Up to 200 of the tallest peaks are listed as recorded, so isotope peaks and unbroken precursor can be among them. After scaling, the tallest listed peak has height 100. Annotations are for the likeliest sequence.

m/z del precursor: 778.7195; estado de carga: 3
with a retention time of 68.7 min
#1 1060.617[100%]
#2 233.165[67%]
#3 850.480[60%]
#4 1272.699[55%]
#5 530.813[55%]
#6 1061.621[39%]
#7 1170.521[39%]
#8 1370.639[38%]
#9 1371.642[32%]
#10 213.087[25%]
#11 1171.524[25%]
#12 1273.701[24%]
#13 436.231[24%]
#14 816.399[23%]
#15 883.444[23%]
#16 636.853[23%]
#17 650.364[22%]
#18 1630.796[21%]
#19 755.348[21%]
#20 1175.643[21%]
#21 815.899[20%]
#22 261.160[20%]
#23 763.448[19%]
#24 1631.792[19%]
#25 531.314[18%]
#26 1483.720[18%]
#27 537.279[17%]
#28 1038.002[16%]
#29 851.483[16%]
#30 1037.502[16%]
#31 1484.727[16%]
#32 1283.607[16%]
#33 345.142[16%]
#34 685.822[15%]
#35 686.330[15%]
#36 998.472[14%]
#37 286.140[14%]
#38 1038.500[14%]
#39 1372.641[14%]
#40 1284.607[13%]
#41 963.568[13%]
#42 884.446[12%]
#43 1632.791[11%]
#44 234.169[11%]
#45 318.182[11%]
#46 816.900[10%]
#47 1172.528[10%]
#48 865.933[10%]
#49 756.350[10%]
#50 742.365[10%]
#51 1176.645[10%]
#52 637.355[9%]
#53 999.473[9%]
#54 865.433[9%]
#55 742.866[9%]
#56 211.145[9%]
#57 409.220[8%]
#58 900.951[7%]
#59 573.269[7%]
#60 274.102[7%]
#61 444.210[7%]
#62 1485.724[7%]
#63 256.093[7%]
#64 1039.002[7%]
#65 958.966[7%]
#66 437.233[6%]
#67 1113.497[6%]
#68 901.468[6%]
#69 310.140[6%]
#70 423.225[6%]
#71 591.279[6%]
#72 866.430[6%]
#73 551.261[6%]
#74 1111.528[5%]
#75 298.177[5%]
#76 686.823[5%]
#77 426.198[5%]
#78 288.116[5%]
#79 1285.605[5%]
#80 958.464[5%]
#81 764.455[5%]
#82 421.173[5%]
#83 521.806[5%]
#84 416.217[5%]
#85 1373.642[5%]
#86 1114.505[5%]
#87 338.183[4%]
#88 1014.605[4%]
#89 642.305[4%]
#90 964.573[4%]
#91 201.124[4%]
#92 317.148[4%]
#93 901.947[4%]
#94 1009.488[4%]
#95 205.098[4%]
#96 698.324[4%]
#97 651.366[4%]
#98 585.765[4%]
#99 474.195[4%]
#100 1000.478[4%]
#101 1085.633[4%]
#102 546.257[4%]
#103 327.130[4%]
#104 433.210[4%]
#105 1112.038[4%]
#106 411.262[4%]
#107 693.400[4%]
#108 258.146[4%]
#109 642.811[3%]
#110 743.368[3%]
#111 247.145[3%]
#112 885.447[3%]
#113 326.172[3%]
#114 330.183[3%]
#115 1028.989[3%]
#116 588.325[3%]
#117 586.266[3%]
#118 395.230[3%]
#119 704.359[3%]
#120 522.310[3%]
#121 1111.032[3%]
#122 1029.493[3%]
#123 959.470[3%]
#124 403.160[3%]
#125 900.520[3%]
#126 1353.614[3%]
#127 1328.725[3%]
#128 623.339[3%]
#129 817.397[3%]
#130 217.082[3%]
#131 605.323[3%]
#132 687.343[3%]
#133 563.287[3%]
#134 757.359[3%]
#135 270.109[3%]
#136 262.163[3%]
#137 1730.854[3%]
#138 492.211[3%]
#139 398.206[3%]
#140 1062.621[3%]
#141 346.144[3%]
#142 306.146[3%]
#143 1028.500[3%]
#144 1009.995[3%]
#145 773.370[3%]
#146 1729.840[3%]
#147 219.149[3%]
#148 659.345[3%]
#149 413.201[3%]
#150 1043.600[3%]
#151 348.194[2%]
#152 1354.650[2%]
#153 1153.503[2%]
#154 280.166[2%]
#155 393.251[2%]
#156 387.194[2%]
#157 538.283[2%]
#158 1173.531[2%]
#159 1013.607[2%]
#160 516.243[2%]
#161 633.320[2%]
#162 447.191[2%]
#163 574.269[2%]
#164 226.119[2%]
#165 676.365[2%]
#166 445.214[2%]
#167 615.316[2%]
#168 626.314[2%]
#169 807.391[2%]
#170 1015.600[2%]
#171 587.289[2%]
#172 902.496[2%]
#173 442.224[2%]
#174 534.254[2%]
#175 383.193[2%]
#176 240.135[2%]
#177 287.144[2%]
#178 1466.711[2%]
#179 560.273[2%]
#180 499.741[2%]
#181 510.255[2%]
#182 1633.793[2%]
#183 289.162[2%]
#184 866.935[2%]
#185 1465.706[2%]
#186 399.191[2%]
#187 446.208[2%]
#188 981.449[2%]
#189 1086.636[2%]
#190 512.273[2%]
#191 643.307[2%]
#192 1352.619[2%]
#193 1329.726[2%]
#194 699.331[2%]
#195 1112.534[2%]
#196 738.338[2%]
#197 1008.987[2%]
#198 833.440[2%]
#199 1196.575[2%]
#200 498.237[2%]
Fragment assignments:
ion	m/z
a2	233.165
a2 M+1	234.169
SLG-18 internal	240.135
GTD-18 internal	256.093
SLG internal	258.146
b2	261.160
b2 M+1	262.163
GTD internal	274.102
DAV internal	286.140
DAV internal M+1	287.144
y2	289.162
FGT internal	306.146
b3	318.182
FLS-18 internal	330.183
GTDA internal	345.142
GTDA internal M+1	346.144
FLS internal	348.194
FGTD internal	421.173
DAVF internal	433.210
y3	436.231
y3 M+1	437.233
y7(2+)	442.224
y8(2+)	499.741
b5-18	516.243
b5	534.254
y4	551.261
y10(2+)	585.765
y10(2+) M+1	586.266
b6-18	587.289
y11(2+)	642.305
y11(2+) M+1	642.811
y11(2+) M+2	643.307
a7	676.365
y12(2+)	685.822
y12(2+) M+1	686.330
y5	698.324
y5 M+1	699.331
b7	704.359
y13(2+)	742.365
y13(2+) M+1	742.866
y13(2+) M+2	743.368
y6	755.348
y6 M+1	756.350
y6 M+2	757.359
y14-17(2+)	807.391
y14(2+)	815.899
y14(2+) M+1	816.399
y14(2+) M+2	816.900
y14(2+) M+3	817.397
y15(2+)	865.433
y15(2+) M+1	865.933
y15(2+) M+2	866.430
y15(2+) M+3	866.935
y7	883.444
y7 M+1	884.446
y7 M+2	885.447
y16(2+)	900.951
y17(2+)	958.464
y17(2+) M+1	958.966
y17(2+) M+2	959.470
y8-17	981.449
y8	998.472
y8 M+1	999.473
y8 M+2	1000.478
y18(2+)	1008.987
y18(2+) M+1	1009.488
y18(2+) M+2	1009.995
y19-18(2+)	1028.500
y19-17(2+)	1028.989
y19-17(2+) M+1	1029.493
y19(2+)	1037.502
y19(2+) M+1	1038.002
y19(2+) M+2	1038.500
y19(2+) M+3	1039.002
y20(2+)	1111.032
y20(2+) M+1	1111.528
y20(2+) M+2	1112.038
y20(2+) M+3	1112.534
y9	1113.497
y9 M+1	1114.505
y10-17	1153.503
y10	1170.521
y10 M+1	1171.524
y10 M+2	1172.528
y10 M+3	1173.531
y11	1283.607
y11 M+1	1284.607
y11 M+2	1285.605
y12-18	1352.619
y12-17	1353.614
y12	1370.639
y12 M+1	1371.642
y12 M+2	1372.641
y12 M+3	1373.642
y13-18	1465.706
y13-18 M+1	1466.711
y13	1483.720
y13 M+1	1484.727
y13 M+2	1485.724
y14	1630.796
y14 M+1	1631.792
y14 M+2	1632.791
y14 M+3	1633.793
Best hit: LFGTDAVFLSLGDDKGFDFNR - 99%
Modifications: none | Calculated mass: 2333.1328 Da | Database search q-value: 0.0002 | Observed mass: 2333.137 Da | Residues whose order the peaks leave open: N20-R21

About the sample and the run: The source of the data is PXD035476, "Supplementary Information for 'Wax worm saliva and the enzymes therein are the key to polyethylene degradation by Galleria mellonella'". The sample under study is from Galleria mellonella. The study asks whether wax worm (Galleria mellonella larva) saliva and its enzymes oxidize and depolymerize polyethylene. Saliva proteins were profiled by shotgun proteomics, and fractions from size exclusion and ion exchange chromatography were analysed to narrow down candidate oxidases. Experimental condition: material: saliva; time: larva; medium: beeswax. Digestion of the proteins employed trypsin. Note that the instrument was Q Exactive HF.